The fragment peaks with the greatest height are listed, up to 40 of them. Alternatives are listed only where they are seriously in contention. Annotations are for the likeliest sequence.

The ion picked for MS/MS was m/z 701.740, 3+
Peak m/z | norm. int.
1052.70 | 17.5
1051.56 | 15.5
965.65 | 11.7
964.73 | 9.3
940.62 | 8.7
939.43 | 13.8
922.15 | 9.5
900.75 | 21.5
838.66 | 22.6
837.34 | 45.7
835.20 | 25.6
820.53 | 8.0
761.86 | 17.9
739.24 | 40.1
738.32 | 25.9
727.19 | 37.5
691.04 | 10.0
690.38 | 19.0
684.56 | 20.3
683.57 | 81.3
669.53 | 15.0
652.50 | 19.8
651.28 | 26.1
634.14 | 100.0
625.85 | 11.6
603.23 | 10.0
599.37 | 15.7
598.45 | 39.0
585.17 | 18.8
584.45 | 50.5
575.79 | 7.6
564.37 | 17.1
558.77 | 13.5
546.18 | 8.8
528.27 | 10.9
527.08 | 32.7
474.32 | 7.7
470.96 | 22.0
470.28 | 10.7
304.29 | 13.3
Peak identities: 304.29 -> y2 +ER; 564.37 -> y4 +FL; 651.28 -> y5 +S; 738.32 -> y6 +S; 837.34 -> y7 +V; 1051.56 -> y9 +DV; 598.45 -> b4; 939.43 -> b7 +VNQ; 1052.70 -> b8 +L; 527.08 -> b8(2+); 584.45 -> b9(2+) +D; 634.14 -> b10(2+) +V; 683.57 -> b11(2+) +V; 727.19 -> b12(2+) +S; 900.75 -> b15(2+) +SFL; 546.18 -> y4-H2O; 820.53 -> y7-NH3; 835.20 -> b14-H2O(2+); 599.37 -> b4 iso1; 940.62 -> b7 iso1
Candidate peptides:
1) (+229.16)-ALLAVNQLDVVSSFLER | 0.99
Mods: a TMT 6/10/11-plex tag on the N-terminus
Chemical formula: C92[13C]4H160N23[15N]O28
Theoretical neutral mass: 2102.1938 Da
Share of listed intensity explained: 66%
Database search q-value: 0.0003
Organism: Paratrimastix pyriformis
Observed mass: 2102.198 Da

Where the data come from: Species sampled: Paratrimastix pyriformis. Recorded for this sample: material: cells; tmt channels: differential centrifugation subcellular fractions (LOPIT). Proteins were proteolysed with trypsin. Spectra were recorded on Orbitrap Fusion using CID fragmentation. Fragment masses are of low resolution, good to about 0.5 m/z.